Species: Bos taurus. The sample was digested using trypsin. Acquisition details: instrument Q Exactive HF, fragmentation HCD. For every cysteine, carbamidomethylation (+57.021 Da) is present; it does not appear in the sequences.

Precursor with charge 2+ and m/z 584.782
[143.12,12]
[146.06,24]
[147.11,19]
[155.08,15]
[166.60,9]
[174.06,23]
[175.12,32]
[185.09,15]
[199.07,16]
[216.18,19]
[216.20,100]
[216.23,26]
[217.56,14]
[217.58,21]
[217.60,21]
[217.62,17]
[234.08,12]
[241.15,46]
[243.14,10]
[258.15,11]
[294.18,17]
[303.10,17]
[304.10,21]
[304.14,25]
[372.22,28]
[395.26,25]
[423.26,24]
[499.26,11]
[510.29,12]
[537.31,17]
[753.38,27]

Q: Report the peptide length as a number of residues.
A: Number of residues: 9.

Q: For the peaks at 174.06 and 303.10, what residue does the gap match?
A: With a residue mass of 129.04, glutamate (E) matches the gap of 129.04.

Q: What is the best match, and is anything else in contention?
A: [+42.0106]-MELSEYVQK [99%]

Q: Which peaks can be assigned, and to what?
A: 753.38 [y6], 146.06 [a1], 174.06 [b1], 147.11 [y1], 303.10 [b2], 258.15 [y2-17]

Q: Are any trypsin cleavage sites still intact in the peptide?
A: None present.

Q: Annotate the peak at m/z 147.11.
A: The peak at m/z 147.11 comes from y1, that is, the last residue (K), charge 1+.

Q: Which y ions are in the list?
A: y1 and y6.

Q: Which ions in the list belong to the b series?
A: b1 and b2.